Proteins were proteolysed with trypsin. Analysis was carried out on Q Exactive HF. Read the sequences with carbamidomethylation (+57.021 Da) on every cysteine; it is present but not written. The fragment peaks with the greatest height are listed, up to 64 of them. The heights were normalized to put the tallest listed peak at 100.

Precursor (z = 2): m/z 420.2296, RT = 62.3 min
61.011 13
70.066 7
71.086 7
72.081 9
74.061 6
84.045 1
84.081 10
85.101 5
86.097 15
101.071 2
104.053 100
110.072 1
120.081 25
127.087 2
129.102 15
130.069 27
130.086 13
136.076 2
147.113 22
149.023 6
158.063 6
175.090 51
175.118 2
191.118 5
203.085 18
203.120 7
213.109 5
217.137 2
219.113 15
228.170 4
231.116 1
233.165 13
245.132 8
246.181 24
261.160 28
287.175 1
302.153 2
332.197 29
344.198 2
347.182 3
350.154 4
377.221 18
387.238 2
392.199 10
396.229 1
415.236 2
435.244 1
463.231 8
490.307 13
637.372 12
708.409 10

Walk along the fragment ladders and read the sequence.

The precursor at m/z 420.2296 with charge 2+ has a neutral mass of 838.445 Da.

y fragments, read from the C-terminus, starting with one water and one proton (19.018):
y1 147.113: +128.095 = K
y2 246.181: +99.068 = V
y3 377.221: +131.040 = M
y4 490.307: +113.086 = L/I
y5 637.372: +147.065 = F
y6 708.409: +71.037 = A
MH+ exceeds the last y ion by 131.04, corresponding to M

The b-ion series, read from the N-terminus, with a start of 1.007 (one proton):
b2 203.085: +202.078 = tentatively A + M, or D + S, or T + T, order unknown
b3 350.154: +147.069 = F
b4 463.231: +113.077 = L/I
Last b ion to whole peptide (MH+, less water): 358.21 = a gap that this step does not resolve

MAFLMVK is the matched peptide, and its calculated mass is 838.445 Da. The masses do not tell L from I, so that choice is not read from the ladders.

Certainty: very strong
Peaks accounted for: y1 +K at 147.11; y2 +V at 246.18; y3 +M at 377.22; y4 +L at 490.31; y5 +F at 637.37; y6 +A at 708.41; b2 +MA at 203.09; b3 +F at 350.15; b4 +L at 463.23; y1-H2O at 129.10; y1-NH3 at 130.09; y2-H2O at 228.17; a2 at 175.09; a4 at 435.24; AF-CO internal at 191.12; MV-CO internal at 203.12; LM-CO internal at 217.14; AF internal at 219.11; MV internal at 231.12; FL-CO internal at 233.17; LM internal at 245.13; FL internal at 261.16; AFL internal at 332.20; LMV internal at 344.20; FLM internal at 392.20; Imm-V at 72.08; Imm-K-NH3 at 84.08; Imm-L/I at 86.10; Imm-M at 104.05; Imm-F at 120.08